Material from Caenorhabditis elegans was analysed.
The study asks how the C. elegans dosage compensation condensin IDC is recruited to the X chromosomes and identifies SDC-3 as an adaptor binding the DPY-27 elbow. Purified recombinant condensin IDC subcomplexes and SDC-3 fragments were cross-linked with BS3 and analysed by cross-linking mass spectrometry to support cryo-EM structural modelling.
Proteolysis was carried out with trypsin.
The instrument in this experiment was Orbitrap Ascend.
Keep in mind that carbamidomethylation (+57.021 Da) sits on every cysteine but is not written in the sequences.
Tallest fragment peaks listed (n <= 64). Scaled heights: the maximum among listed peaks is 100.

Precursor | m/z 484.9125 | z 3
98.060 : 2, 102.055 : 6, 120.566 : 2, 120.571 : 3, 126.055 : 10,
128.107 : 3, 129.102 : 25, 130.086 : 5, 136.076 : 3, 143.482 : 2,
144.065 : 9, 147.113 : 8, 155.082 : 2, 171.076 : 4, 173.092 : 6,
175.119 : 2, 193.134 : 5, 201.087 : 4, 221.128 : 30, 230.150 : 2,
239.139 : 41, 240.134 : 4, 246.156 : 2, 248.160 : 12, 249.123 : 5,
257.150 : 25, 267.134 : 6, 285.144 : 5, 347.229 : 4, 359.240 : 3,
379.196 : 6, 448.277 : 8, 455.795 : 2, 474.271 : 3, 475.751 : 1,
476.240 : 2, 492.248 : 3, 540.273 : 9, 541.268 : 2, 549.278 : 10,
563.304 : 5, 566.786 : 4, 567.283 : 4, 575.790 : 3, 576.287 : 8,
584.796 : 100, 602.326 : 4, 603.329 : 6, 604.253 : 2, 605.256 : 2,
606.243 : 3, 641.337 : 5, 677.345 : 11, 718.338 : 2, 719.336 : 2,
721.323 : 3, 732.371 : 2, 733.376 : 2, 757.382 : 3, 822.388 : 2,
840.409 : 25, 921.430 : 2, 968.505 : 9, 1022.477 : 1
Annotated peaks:
y1: 147.113
y2: 248.160
y3: 347.229
y4: 448.277
y5: 563.304
y6: 677.345
y7: 840.409
y8: 968.505
y9++: 549.278
y10++: 584.796
y11++: 641.337
b2: 285.144
y1-H2O: 129.102
y1-NH3: 130.086
y2-H2O: 230.150
y8-H2O++: 475.751
y8-NH3++: 476.240
y9-H2O++: 540.273
y10-H2O++: 575.790
y10-NH3++: 576.287
b2-H2O: 267.134
a1: 144.065
a2: 257.150
internal-AE-CO: 173.092
internal-AE: 201.087
internal-AEKY: 492.248
E immonium: 102.055
Y immonium: 136.076
First choice: [+42.0106]-EIAEKYNDTVTK
Probability correct: 0.85
Calculated mass: 1451.7144 Da; Explained intensity: 64%; Backbone bonds with an ion: 11 of 11; Taxon: Caenorhabditis elegans; Measured neutral mass: 1451.716 Da